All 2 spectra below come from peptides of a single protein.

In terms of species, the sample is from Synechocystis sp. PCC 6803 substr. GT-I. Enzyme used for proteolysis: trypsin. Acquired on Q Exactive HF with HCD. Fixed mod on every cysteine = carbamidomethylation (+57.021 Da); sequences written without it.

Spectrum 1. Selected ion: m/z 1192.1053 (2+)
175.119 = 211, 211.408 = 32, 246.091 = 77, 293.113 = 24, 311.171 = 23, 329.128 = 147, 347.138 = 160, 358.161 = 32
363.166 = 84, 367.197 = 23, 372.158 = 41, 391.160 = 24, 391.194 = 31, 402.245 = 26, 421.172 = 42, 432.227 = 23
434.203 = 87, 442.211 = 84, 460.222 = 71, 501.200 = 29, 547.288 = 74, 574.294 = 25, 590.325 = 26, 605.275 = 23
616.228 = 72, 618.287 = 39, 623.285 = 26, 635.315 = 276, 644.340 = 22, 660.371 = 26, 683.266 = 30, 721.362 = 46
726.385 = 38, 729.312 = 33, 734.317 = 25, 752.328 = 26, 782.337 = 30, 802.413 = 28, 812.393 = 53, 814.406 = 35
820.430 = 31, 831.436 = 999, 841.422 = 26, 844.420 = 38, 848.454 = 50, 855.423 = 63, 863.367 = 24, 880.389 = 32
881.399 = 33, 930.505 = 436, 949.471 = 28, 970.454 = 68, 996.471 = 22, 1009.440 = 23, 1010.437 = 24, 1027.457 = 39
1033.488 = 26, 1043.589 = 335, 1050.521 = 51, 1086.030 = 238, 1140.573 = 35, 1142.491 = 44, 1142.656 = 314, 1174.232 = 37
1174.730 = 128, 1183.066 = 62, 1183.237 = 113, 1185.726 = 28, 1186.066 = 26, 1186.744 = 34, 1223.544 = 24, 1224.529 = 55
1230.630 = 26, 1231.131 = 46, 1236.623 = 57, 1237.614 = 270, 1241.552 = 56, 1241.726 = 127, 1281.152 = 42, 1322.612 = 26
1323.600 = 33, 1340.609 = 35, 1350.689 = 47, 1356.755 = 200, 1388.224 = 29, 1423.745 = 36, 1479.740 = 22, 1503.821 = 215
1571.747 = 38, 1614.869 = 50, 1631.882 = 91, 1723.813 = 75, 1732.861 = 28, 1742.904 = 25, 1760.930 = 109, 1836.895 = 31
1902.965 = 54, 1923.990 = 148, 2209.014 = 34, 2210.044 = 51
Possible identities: {"MNTIYEQFDVVIVPVPFTDR": "high"}
Assignments: 175.119 [y(1)+ +R], 391.194 [y(3)+ +TD], 635.315 [y(5)+ +PF], 831.436 [y(7)+ +PV], 930.505 [y(8)+ +V], 1043.589 [y(9)+ +I], 1142.656 [y(10)+ +V], 1241.726 [y(11)+ +V], 1356.755 [y(12)+ +D], 1503.821 [y(13)+ +F], 1631.882 [y(14)+ +Q], 1760.930 [y(15)+ +E], 1923.990 [y(16)+ +Y], 246.091 [b(2)+ +MN], 347.138 [b(3)+ +T], 460.222 [b(4)+ +I], 623.285 [b(5)+ +Y], 752.328 [b(6)+ +E], 880.389 [b(7)+ +Q], 1027.457 [b(8)+ +F], 1142.491 [b(9)+ +D], 1241.552 [b(10)+ +V], 1340.609 [b(11)+ +V], 618.287 [y(5)-NH3+], 814.406 [y(7)-NH3+], 1742.904 [y(15)-H2O+], 329.128 [b(3)-H2O+], 442.211 [b(4)-H2O+], 605.275 [b(5)-H2O+], 734.317 [b(6)-H2O+], 863.367 [b(7)-NH3+], 1009.440 [b(8)-H2O+], 1010.437 [b(8)-NH3+], 1223.544 [b(10)-H2O+], 1224.529 [b(10)-NH3+], 1322.612 [b(11)-H2O+], 1323.600 [b(11)-NH3+], 432.227 [a(4)+], 293.113 [int. YE], 391.160 [int. QFD], 421.172 [int. YEQ], 881.399 [b(7)+ isotope]

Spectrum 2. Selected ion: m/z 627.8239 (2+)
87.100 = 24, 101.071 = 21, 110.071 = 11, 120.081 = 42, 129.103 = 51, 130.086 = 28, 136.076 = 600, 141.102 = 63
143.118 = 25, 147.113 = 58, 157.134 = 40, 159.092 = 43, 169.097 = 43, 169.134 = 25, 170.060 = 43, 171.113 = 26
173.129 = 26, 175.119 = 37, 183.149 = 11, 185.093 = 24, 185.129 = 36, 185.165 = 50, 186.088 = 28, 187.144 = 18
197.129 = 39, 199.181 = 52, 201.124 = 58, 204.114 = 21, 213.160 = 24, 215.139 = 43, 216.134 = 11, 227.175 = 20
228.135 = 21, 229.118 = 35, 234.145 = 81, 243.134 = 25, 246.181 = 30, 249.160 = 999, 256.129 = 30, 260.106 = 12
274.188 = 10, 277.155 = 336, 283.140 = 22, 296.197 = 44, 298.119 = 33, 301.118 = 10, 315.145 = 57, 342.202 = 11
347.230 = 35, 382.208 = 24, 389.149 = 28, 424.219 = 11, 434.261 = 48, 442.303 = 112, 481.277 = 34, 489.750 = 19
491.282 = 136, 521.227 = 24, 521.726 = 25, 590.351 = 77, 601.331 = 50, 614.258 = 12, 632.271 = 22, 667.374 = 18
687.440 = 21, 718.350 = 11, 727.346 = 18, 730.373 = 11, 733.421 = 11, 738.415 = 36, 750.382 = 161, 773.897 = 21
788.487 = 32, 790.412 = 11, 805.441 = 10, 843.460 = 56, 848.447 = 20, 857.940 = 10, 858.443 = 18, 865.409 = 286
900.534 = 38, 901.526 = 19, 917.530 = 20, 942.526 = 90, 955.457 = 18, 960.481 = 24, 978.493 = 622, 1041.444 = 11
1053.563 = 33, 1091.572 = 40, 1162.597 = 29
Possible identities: {"YILDCVGSLSK": "high"}
Assignments: 147.113 [y(1)+ +K], 234.145 [y(2)+ +S], 347.230 [y(3)+ +L], 434.261 [y(4)+ +S], 491.282 [y(5)+ +G], 590.351 [y(6)+ +V], 750.382 [y(7)+ +C], 865.409 [y(8)+ +D], 978.493 [y(9)+ +L], 489.750 [y(9)++], 1091.572 [y(10)+ +I], 277.155 [b(2)+ +YI], 129.103 [y(1)-H2O+], 130.086 [y(1)-NH3+], 216.134 [y(2)-H2O+], 960.481 [y(9)-H2O+], 249.160 [a(2)+], 173.129 [int. SL-CO], 199.181 [int. IL-CO], 201.124 [int. SL], 227.175 [int. IL], 229.118 [int. LD], 260.106 [int. CV], 342.202 [int. ILD], 389.149 [int. LDC], 136.076 [imm. Y]

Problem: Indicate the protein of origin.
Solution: Sll1130 protein (sll1130, P73488).

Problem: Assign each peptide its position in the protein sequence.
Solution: MNTIYEQFDVVIVPVPFTDR (1-20), YILDCVGSLSK (88-98).

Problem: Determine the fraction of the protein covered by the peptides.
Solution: Sequence coverage: 31/115 residues, 27%.